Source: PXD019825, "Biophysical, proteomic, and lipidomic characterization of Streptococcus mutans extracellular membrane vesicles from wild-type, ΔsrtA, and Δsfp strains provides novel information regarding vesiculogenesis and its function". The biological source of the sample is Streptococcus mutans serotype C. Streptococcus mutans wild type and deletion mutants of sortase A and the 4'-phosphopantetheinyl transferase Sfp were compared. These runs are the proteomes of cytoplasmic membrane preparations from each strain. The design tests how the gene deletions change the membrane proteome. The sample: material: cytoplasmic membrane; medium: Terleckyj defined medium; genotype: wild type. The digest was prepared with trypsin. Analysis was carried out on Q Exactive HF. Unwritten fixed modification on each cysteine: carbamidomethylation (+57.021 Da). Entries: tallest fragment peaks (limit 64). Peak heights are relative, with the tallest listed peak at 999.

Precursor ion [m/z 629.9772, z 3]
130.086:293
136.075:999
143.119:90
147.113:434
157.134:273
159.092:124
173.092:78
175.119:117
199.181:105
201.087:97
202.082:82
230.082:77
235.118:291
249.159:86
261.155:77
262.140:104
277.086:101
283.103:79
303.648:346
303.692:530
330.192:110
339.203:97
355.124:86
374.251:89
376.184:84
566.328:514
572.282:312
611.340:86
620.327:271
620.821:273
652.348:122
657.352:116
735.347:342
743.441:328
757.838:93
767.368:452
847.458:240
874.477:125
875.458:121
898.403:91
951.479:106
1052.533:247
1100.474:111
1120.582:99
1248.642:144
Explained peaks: 175.12 [y1 +R]; 374.25 [y3 +AK]; 652.35 [y5 +YD]; 767.37 [y6 +D]; 951.48 [y8 +AI]; 1052.53 [y9 +T]; 1248.64 [y11 +PV]; 249.16 [a2]; 136.08 [imm(Y)]
Putative peptide: IYM[Oxidation]ESPVTAIDYDAKR, fairly high, 90%
Elemental formula: C83H130N20O28S; Monoisotopic mass: 1886.9084 Da; Mass error: +0.7 ppm